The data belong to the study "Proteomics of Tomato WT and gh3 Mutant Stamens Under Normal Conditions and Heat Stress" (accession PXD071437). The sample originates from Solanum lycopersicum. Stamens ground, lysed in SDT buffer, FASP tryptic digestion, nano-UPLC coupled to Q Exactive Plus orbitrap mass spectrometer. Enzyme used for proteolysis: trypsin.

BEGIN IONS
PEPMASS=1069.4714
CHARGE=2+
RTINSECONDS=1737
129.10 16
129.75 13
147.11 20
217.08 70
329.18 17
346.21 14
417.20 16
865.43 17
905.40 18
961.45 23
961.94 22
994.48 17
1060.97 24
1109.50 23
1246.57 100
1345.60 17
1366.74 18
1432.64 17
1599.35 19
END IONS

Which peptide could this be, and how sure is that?
  SEISDSSSVHDETSTTEQAK, 0.99

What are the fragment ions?
y1-H2O (129.10); y1 (147.11); b2 (217.08); y3-NH3 (329.18); y3 (346.21); b4 (417.20); y8 (865.43); y18++ (961.45); y9 (994.48); p-NH3++ (1060.97); y10 (1109.50); y11 (1246.57); y12 (1345.60); y13 (1432.64)

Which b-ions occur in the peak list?
b2 and b4.

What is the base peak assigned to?
The peak at m/z 1246.57 comes from y11, that is, the last 11 residues (HDETSTTEQAK), charge 1+.